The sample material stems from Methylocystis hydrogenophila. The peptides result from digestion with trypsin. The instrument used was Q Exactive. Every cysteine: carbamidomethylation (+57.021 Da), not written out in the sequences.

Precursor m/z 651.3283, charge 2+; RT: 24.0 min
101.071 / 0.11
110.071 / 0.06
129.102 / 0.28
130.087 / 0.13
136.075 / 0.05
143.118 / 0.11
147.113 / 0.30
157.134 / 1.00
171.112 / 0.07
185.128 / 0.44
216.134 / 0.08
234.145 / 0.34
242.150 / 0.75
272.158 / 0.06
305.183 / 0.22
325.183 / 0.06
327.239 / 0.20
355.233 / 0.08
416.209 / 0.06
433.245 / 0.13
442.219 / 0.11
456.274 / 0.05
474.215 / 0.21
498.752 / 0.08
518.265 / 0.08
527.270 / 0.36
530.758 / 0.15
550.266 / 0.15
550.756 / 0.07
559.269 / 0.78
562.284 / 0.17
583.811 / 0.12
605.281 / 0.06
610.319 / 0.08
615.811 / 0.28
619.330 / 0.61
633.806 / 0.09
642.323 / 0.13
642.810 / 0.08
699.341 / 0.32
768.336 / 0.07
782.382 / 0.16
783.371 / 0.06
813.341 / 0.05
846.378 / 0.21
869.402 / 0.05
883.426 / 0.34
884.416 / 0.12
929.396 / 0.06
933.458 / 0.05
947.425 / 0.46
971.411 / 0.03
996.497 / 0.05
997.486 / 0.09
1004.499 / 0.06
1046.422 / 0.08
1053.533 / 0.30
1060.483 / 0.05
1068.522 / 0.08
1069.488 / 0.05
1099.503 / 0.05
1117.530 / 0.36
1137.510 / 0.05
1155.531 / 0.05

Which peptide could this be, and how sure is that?
#1 ALGLTM[+15.9949]HEQASK	99%

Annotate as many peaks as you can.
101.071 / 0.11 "imm(Q)"
110.071 / 0.06 "imm(H)"
129.102 / 0.28 "y1-H2O"
130.087 / 0.13 "y1-NH3"
136.075 / 0.05 "unknown"
143.118 / 0.11 "internal LG-CO"
147.113 / 0.30 "y1"
157.134 / 1.00 "a2"
171.112 / 0.07 "internal LG"
185.128 / 0.44 "b2"
216.134 / 0.08 "y2-H2O"
234.145 / 0.34 "y2"
242.150 / 0.75 "b3"
272.158 / 0.06 "internal GLT"
305.183 / 0.22 "y3"
325.183 / 0.06 "unknown"
327.239 / 0.20 "a4"
355.233 / 0.08 "b4"
416.209 / 0.06 "unknown"
433.245 / 0.13 "y4"
442.219 / 0.11 "y8-CH4SO^2"
456.274 / 0.05 "unknown"
474.215 / 0.21 "y8^2"
498.752 / 0.08 "unknown"
518.265 / 0.08 "unknown"
527.270 / 0.36 "y10-CH4SO^2"
530.758 / 0.15 "y9^2"
550.266 / 0.15 "y10-H2O^2"
550.756 / 0.07 "y10-NH3^2"
559.269 / 0.78 "y10^2"
562.284 / 0.17 "y5"
583.811 / 0.12 "y11-CH4SO^2"
605.281 / 0.06 "unknown"
610.319 / 0.08 "unknown"
615.811 / 0.28 "y11^2"
619.330 / 0.61 "precursor-CH4SO^2"
633.806 / 0.09 "unknown"
642.323 / 0.13 "precursor-H2O^2"
642.810 / 0.08 "precursor-NH3^2"
699.341 / 0.32 "y6"
768.336 / 0.07 "unknown"
782.382 / 0.16 "y7-CH4SO"
783.371 / 0.06 "unknown"
813.341 / 0.05 "unknown"
846.378 / 0.21 "y7"
869.402 / 0.05 "unknown"
883.426 / 0.34 "y8-CH4SO"
884.416 / 0.12 "unknown"
929.396 / 0.06 "unknown"
933.458 / 0.05 "unknown"
947.425 / 0.46 "y8"
971.411 / 0.03 "unknown"
996.497 / 0.05 "unknown"
997.486 / 0.09 "b9"
1004.499 / 0.06 "unknown"
1046.422 / 0.08 "unknown"
1053.533 / 0.30 "y10-CH4SO"
1060.483 / 0.05 "unknown"
1068.522 / 0.08 "b10"
1069.488 / 0.05 "unknown"
1099.503 / 0.05 "unknown"
1117.530 / 0.36 "y10"
1137.510 / 0.05 "unknown"
1155.531 / 0.05 "unknown"

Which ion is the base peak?
m/z 157.134 represents a2, namely the first 2 residues (AL), charge 1+, minus CO.

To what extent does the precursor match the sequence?
By calculation the m/z is 651.3295, which means an error of -1.9 ppm.